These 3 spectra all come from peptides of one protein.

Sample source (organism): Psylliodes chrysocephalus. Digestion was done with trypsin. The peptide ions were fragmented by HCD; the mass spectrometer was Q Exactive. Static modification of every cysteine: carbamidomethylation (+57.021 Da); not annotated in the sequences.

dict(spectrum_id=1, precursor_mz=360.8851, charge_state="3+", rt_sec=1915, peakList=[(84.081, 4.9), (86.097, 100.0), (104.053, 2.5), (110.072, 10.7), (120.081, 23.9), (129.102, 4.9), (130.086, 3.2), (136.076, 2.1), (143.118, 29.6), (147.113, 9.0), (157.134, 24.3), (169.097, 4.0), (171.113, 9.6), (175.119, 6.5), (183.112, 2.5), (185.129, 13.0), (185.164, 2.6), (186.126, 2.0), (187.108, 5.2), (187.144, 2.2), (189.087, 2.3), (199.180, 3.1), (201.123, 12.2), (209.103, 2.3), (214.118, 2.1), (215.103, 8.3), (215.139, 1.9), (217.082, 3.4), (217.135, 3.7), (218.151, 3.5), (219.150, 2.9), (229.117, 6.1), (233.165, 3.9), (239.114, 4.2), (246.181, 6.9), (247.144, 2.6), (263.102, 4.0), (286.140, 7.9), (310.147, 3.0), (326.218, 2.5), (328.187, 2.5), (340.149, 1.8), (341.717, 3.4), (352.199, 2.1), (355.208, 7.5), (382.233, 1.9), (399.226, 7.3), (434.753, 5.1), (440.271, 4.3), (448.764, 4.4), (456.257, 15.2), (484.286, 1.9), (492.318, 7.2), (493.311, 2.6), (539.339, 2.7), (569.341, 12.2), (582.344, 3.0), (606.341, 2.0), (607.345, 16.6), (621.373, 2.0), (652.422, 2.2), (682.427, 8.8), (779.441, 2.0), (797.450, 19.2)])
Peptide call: LAVDLLTHAK
Confidence: 0.99
Alternative assignments: n/a
What each peak is:
K-NH3 immonium	84.081
L/I immonium	86.097
H immonium	110.072
y1-H2O	129.102
y1-NH3	130.086
int. AV-CO	143.118
y1	147.113
a2	157.134
int. AV	171.113
b2	185.129
int. VD-CO	187.108
int. LT-CO	187.144
y2-NH3	201.123
int. HA	209.103
int. VD	215.103
int. LT	215.139
y2	218.151
int. DL	229.117
int. TH	239.114
int. AVD	286.140
int. VDL	328.187
y6(2+)	341.717
int. LTH	352.199
y3	355.208
b4	399.226
y8(2+)	448.764
y4	456.257
y9(2+)	484.286
y5	569.341
y6	682.427
y7-H2O	779.441
y7	797.450

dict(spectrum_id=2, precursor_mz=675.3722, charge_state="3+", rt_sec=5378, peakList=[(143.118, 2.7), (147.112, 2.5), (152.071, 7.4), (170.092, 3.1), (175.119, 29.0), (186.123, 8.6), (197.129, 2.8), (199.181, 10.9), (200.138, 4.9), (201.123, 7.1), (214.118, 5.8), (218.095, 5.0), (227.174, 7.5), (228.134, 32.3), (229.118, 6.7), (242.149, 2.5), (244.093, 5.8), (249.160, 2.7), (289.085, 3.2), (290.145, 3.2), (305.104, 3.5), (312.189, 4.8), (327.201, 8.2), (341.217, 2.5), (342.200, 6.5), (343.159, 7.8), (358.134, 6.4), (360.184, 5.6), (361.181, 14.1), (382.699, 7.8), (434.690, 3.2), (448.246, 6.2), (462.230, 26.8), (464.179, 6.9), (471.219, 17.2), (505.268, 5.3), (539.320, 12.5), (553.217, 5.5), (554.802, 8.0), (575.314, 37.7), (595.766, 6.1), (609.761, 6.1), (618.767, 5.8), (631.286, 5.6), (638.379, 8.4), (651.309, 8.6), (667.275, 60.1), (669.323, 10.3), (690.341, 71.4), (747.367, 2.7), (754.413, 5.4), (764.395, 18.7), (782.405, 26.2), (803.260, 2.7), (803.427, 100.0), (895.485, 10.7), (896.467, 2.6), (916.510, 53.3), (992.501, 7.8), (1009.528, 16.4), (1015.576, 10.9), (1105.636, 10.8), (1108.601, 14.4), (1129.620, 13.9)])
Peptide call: INDQPTIINVIIDLTADR
Confidence: 0.99
Alternative assignments: n/a
What each peak is:
y1	175.119
int. NV-CO	186.123
int. II-CO	199.181
a2	200.138
int. ID-CO	201.123
int. NV	214.118
int. II	227.174
b2	228.134
int. ID	229.118
int. DQ	244.093
y2	290.145
int. PTI	312.189
int. INV	327.201
int. IIN	341.217
int. IID	342.200
b3	343.159
int. NDQ	358.134
y3	361.181
y4	462.230
b4	471.219
int. PTIIN	539.320
y5	575.314
b6-H2O	651.309
b6	669.323
y6	690.341
a7	754.413
b7-H2O	764.395
b7	782.405
y7	803.427
b8	895.485
y8	916.510
b9-NH3	992.501
b9	1009.528
y9	1015.576
b10	1108.601
y10	1129.620

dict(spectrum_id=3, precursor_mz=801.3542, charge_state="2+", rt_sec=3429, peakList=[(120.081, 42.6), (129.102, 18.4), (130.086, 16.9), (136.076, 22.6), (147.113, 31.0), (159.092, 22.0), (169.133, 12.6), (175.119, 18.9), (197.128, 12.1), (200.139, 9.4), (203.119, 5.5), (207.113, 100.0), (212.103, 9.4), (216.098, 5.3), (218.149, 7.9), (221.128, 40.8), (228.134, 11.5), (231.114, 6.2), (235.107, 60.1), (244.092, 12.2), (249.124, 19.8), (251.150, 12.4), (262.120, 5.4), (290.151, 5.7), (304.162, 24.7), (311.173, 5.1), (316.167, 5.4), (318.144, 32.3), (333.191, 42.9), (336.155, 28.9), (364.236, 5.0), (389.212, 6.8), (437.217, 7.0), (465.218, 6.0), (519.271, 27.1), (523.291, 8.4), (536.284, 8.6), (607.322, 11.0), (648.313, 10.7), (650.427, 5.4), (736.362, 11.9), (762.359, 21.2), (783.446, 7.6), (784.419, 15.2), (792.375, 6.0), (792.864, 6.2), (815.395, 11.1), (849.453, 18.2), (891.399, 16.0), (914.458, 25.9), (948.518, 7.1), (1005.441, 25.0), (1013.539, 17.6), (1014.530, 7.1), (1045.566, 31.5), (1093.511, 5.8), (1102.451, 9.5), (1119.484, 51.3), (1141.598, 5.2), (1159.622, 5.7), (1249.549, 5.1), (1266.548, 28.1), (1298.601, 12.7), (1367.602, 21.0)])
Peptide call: SFTFNNENEWWK
Confidence: 0.99
Alternative assignments: n/a
What each peak is:
F immonium	120.081
y1-H2O	129.102
y1-NH3	130.086
y1	147.113
W immonium	159.092
a2	207.113
int. NE-CO	216.098
int. FT-CO	221.128
int. FT-H2O	231.114
b2	235.107
int. NE	244.092
int. FT	249.124
int. FN	262.120
y2-NH3	316.167
b3-H2O	318.144
y2	333.191
b3	336.155
y3	519.271
y4	648.313
y5	762.359
y6	891.399
y7	1005.441
y8-NH3	1102.451
y8	1119.484
y9	1266.548
y10	1367.602

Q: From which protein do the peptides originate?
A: 2-hydroxyacyl-CoA lyase (PSYICH_LOCUS10580, A0A9P0D4C9).

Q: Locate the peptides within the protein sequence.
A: LAVDLLTHAK (195-204), SFTFNNENEWWK (330-341), INDQPTIINVIIDLTADR (541-558).

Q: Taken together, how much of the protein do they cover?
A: Together they cover 40 out of 571 residues (7%).